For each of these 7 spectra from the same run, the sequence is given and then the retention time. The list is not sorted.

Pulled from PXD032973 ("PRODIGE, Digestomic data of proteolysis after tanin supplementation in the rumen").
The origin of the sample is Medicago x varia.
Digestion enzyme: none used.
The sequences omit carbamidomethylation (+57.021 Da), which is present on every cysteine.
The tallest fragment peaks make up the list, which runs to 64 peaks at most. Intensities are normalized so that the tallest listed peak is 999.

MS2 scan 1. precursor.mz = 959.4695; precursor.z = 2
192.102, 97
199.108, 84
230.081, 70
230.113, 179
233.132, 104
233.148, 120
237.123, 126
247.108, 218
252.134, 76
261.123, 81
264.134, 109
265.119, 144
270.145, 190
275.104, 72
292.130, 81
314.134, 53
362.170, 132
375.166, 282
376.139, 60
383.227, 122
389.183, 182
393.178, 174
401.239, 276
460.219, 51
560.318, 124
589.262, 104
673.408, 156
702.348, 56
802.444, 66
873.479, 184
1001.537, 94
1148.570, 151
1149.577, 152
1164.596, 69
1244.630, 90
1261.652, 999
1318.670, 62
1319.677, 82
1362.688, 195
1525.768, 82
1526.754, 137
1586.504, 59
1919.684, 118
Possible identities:
1) YTQYTPYQAEISQGRL (confidence 0.99)
Matched peaks:
192.102, 97 [unknown]
199.108, 84 [TP internal]
230.081, 70 [unknown]
230.113, 179 [TQ internal]
233.132, 104 [unknown]
233.148, 120 [unknown]
237.123, 126 [a(2)]
247.108, 218 [b(2)-H2O]
252.134, 76 [unknown]
261.123, 81 [PY internal]
264.134, 109 [QY-CO internal]
265.119, 144 [b(2)]
270.145, 190 [unknown]
275.104, 72 [unknown]
292.130, 81 [QY internal]
314.134, 53 [unknown]
362.170, 132 [YTP internal]
375.166, 282 [b(3)-H2O]
376.139, 60 [unknown]
383.227, 122 [unknown]
389.183, 182 [PYQ internal]
393.178, 174 [b(3)]
401.239, 276 [unknown]
460.219, 51 [PYQA internal]
560.318, 124 [y(5)]
589.262, 104 [PYQAE internal]
673.408, 156 [y(6)]
702.348, 56 [PYQAEI internal]
802.444, 66 [y(7)]
873.479, 184 [y(8)]
1001.537, 94 [y(9)]
1148.570, 151 [unknown]
1149.577, 152 [unknown]
1164.596, 69 [y(10)]
1244.630, 90 [y(11)-NH3]
1261.652, 999 [y(11)]
1318.670, 62 [unknown]
1319.677, 82 [unknown]
1362.688, 195 [y(12)]
1525.768, 82 [y(13)]
1526.754, 137 [unknown]
1586.504, 59 [unknown]
1919.684, 118 [unknown]
Elution time: 27.4 minutes

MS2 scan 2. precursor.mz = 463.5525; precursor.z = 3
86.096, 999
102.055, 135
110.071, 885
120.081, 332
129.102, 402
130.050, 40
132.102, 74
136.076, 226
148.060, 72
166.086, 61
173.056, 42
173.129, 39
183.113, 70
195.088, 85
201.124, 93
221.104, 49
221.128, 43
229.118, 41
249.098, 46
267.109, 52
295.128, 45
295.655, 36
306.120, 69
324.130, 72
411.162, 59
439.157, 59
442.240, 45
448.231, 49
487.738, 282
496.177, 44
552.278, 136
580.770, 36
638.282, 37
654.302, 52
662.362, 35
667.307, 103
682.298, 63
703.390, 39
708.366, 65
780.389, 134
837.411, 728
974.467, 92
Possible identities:
1) LDGEHGIDRTFE (confidence 0.99)
Matched peaks:
86.096, 999 [immonium L/I]
102.055, 135 [immonium E]
110.071, 885 [immonium H]
120.081, 332 [immonium F]
129.102, 402 [unknown]
130.050, 40 [y(1)-H2O]
132.102, 74 [unknown]
136.076, 226 [unknown]
148.060, 72 [y(1)]
166.086, 61 [unknown]
173.056, 42 [DG internal]
173.129, 39 [unknown]
183.113, 70 [unknown]
195.088, 85 [HG internal]
201.124, 93 [a(2)]
221.104, 49 [unknown]
221.128, 43 [unknown]
229.118, 41 [b(2)]
249.098, 46 [EH-H2O internal]
267.109, 52 [EH internal]
295.128, 45 [y(2)]
295.655, 36 [unknown]
306.120, 69 [GEH-H2O internal]
324.130, 72 [GEH internal]
411.162, 59 [unknown]
439.157, 59 [DGEH internal]
442.240, 45 [GIDR internal]
448.231, 49 [unknown]
487.738, 282 [y(8)^2]
496.177, 44 [unknown]
552.278, 136 [y(4)]
580.770, 36 [y(10)^2]
638.282, 37 [y(11)^2]
654.302, 52 [unknown]
662.362, 35 [unknown]
667.307, 103 [y(5)]
682.298, 63 [unknown]
703.390, 39 [unknown]
708.366, 65 [unknown]
780.389, 134 [y(6)]
837.411, 728 [y(7)]
974.467, 92 [y(8)]
Elution time: 15.1 minutes

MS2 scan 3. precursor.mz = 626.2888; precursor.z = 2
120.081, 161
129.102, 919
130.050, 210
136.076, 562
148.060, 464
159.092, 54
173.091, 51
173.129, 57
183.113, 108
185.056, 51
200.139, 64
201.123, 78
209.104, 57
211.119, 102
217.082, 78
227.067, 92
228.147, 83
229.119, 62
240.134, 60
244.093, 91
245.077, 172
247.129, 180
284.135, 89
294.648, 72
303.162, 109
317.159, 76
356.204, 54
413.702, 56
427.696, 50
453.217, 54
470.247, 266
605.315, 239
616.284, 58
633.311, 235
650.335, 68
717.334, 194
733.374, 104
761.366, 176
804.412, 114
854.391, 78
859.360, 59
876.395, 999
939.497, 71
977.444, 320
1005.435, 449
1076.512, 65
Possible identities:
1) ARQNYQDEVE (confidence 0.90)
Matched peaks:
120.081, 161 [unknown]
129.102, 919 [unknown]
130.050, 210 [y(1)-H2O]
136.076, 562 [immonium Y]
148.060, 464 [y(1)]
159.092, 54 [unknown]
173.091, 51 [unknown]
173.129, 57 [unknown]
183.113, 108 [unknown]
185.056, 51 [unknown]
200.139, 64 [unknown]
201.123, 78 [unknown]
209.104, 57 [unknown]
211.119, 102 [b(2)-NH3]
217.082, 78 [DE-CO internal]
227.067, 92 [DE-H2O internal]
228.147, 83 [b(2)]
229.119, 62 [y(2)-H2O]
240.134, 60 [unknown]
244.093, 91 [QD internal]
245.077, 172 [DE internal]
247.129, 180 [y(2)]
284.135, 89 [unknown]
294.648, 72 [unknown]
303.162, 109 [unknown]
317.159, 76 [b(5)^2]
356.204, 54 [b(3)]
413.702, 56 [unknown]
427.696, 50 [unknown]
453.217, 54 [b(4)-NH3]
470.247, 266 [b(4)]
605.315, 239 [a(5)]
616.284, 58 [b(5)-NH3]
633.311, 235 [b(5)]
650.335, 68 [unknown]
717.334, 194 [unknown]
733.374, 104 [a(6)]
761.366, 176 [b(6)]
804.412, 114 [unknown]
854.391, 78 [unknown]
859.360, 59 [unknown]
876.395, 999 [b(7)]
939.497, 71 [unknown]
977.444, 320 [a(8)]
1005.435, 449 [b(8)]
1076.512, 65 [unknown]
Elution time: 7.8 minutes

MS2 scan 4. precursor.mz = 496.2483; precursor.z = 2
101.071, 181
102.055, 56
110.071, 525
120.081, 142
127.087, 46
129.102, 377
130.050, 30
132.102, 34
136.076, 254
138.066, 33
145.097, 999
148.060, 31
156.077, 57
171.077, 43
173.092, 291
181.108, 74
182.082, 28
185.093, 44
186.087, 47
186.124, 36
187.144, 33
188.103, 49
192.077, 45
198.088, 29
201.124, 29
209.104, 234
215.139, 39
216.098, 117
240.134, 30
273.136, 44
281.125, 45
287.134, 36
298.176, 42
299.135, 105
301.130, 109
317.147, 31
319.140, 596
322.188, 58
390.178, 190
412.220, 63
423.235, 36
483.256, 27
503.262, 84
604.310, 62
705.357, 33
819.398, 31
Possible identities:
1) TANTTLAHY (confidence 0.90)
Matched peaks:
101.071, 181 [unknown]
102.055, 56 [unknown]
110.071, 525 [immonium H]
120.081, 142 [unknown]
127.087, 46 [unknown]
129.102, 377 [unknown]
130.050, 30 [unknown]
132.102, 34 [unknown]
136.076, 254 [immonium Y]
138.066, 33 [unknown]
145.097, 999 [a(2)]
148.060, 31 [unknown]
156.077, 57 [unknown]
171.077, 43 [unknown]
173.092, 291 [b(2)]
181.108, 74 [AH-CO internal]
182.082, 28 [y(1)]
185.093, 44 [unknown]
186.087, 47 [AN internal]
186.124, 36 [unknown]
187.144, 33 [TL-CO internal]
188.103, 49 [NT-CO internal]
192.077, 45 [unknown]
198.088, 29 [NT-H2O internal]
201.124, 29 [unknown]
209.104, 234 [AH internal]
215.139, 39 [TL internal]
216.098, 117 [NT internal]
240.134, 30 [unknown]
273.136, 44 [unknown]
281.125, 45 [unknown]
287.134, 36 [b(3)]
298.176, 42 [unknown]
299.135, 105 [NTT-H2O internal]
301.130, 109 [y(2)-H2O]
317.147, 31 [NTT internal]
319.140, 596 [y(2)]
322.188, 58 [LAH internal]
390.178, 190 [y(3)]
412.220, 63 [unknown]
423.235, 36 [TLAH internal]
483.256, 27 [unknown]
503.262, 84 [y(4)]
604.310, 62 [y(5)]
705.357, 33 [y(6)]
819.398, 31 [y(7)]
Elution time: 11.5 minutes

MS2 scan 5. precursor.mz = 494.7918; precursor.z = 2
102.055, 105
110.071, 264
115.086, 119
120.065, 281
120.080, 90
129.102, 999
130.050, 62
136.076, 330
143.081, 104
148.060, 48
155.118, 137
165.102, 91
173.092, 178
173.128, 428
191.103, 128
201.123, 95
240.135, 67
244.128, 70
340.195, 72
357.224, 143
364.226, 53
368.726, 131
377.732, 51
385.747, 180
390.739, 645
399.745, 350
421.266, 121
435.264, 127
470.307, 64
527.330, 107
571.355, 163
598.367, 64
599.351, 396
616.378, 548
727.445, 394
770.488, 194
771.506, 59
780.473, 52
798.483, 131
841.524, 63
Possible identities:
1) TVRLEKAAT (confidence 0.99)
Matched peaks:
102.055, 105 [y(1)-H2O]
110.071, 264 [unknown]
115.086, 119 [AA-CO internal]
120.065, 281 [y(1)]
120.080, 90 [unknown]
129.102, 999 [unknown]
130.050, 62 [unknown]
136.076, 330 [unknown]
143.081, 104 [AA internal]
148.060, 48 [unknown]
155.118, 137 [unknown]
165.102, 91 [unknown]
173.092, 178 [y(2)-H2O]
173.128, 428 [a(2)]
191.103, 128 [y(2)]
201.123, 95 [b(2)]
240.135, 67 [unknown]
244.128, 70 [y(3)-H2O]
340.195, 72 [b(3)-NH3]
357.224, 143 [b(3)]
364.226, 53 [b(6)^2]
368.726, 131 [unknown]
377.732, 51 [unknown]
385.747, 180 [unknown]
390.739, 645 [b(7)-H2O^2]
399.745, 350 [b(7)^2]
421.266, 121 [unknown]
435.264, 127 [b(8)^2]
470.307, 64 [b(4)]
527.330, 107 [RLEK internal]
571.355, 163 [a(5)]
598.367, 64 [unknown]
599.351, 396 [b(5)]
616.378, 548 [unknown]
727.445, 394 [b(6)]
770.488, 194 [a(7)]
771.506, 59 [unknown]
780.473, 52 [b(7)-H2O]
798.483, 131 [b(7)]
841.524, 63 [unknown]
Elution time: 7.9 minutes

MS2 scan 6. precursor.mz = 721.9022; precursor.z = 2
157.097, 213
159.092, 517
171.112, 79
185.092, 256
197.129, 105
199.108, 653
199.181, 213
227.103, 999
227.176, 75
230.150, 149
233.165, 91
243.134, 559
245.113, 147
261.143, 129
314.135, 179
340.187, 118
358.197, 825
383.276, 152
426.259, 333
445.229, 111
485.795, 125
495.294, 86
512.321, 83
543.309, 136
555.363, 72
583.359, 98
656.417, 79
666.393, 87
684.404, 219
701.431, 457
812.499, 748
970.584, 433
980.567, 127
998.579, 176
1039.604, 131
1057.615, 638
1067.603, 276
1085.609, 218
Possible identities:
1) IIREATKWSPEL (confidence 0.99)
Matched peaks:
157.097, 213 [SP-CO internal]
159.092, 517 [immonium W]
171.112, 79 [unknown]
185.092, 256 [SP internal]
197.129, 105 [unknown]
199.108, 653 [PE-CO internal]
199.181, 213 [a(2)]
227.103, 999 [PE internal]
227.176, 75 [b(2)]
230.150, 149 [TK internal]
233.165, 91 [unknown]
243.134, 559 [y(2)-H2O]
245.113, 147 [unknown]
261.143, 129 [y(2)]
314.135, 179 [SPE internal]
340.187, 118 [y(3)-H2O]
358.197, 825 [y(3)]
383.276, 152 [b(3)]
426.259, 333 [unknown]
445.229, 111 [y(4)]
485.795, 125 [unknown]
495.294, 86 [b(4)-NH3]
512.321, 83 [b(4)]
543.309, 136 [b(9)^2]
555.363, 72 [a(5)]
583.359, 98 [b(5)]
656.417, 79 [unknown]
666.393, 87 [b(6)-H2O]
684.404, 219 [b(6)]
701.431, 457 [unknown]
812.499, 748 [b(7)]
970.584, 433 [a(8)]
980.567, 127 [b(8)-H2O]
998.579, 176 [b(8)]
1039.604, 131 [unknown]
1057.615, 638 [a(9)]
1067.603, 276 [b(9)-H2O]
1085.609, 218 [b(9)]
Elution time: 22.9 minutes

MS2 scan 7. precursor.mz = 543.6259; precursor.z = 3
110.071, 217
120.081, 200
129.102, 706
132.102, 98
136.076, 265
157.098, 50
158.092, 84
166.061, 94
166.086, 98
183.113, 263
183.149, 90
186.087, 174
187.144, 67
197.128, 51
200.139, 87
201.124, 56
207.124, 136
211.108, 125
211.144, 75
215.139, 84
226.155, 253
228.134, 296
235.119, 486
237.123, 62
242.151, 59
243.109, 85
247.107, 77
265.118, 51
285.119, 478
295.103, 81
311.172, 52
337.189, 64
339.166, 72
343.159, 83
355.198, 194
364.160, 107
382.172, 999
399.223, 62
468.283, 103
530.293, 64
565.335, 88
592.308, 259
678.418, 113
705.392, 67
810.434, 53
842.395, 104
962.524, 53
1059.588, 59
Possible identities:
1) LNAGVDPKEIPLPHE (confidence 0.99)
Matched peaks:
110.071, 217 [immonium H]
120.081, 200 [unknown]
129.102, 706 [unknown]
132.102, 98 [unknown]
136.076, 265 [unknown]
157.098, 50 [unknown]
158.092, 84 [unknown]
166.061, 94 [unknown]
166.086, 98 [unknown]
183.113, 263 [unknown]
183.149, 90 [unknown]
186.087, 174 [unknown]
187.144, 67 [unknown]
197.128, 51 [unknown]
200.139, 87 [a(2)]
201.124, 56 [unknown]
207.124, 136 [unknown]
211.108, 125 [b(2)-NH3]
211.144, 75 [unknown]
215.139, 84 [unknown]
226.155, 253 [unknown]
228.134, 296 [b(2)]
235.119, 486 [unknown]
237.123, 62 [unknown]
242.151, 59 [unknown]
243.109, 85 [NAG internal]
247.107, 77 [unknown]
265.118, 51 [unknown]
285.119, 478 [y(2)]
295.103, 81 [unknown]
311.172, 52 [unknown]
337.189, 64 [PKE-H2O internal]
339.166, 72 [b(4)-NH3]
343.159, 83 [AGVD internal]
355.198, 194 [PKE internal]
364.160, 107 [y(3)-H2O]
382.172, 999 [y(3)]
399.223, 62 [unknown]
468.283, 103 [PKEI internal]
530.293, 64 [y(9)^2]
565.335, 88 [PKEIP internal]
592.308, 259 [y(5)]
678.418, 113 [PKEIPL internal]
705.392, 67 [y(6)]
810.434, 53 [unknown]
842.395, 104 [unknown]
962.524, 53 [y(8)]
1059.588, 59 [y(9)]
Elution time: 26.4 minutes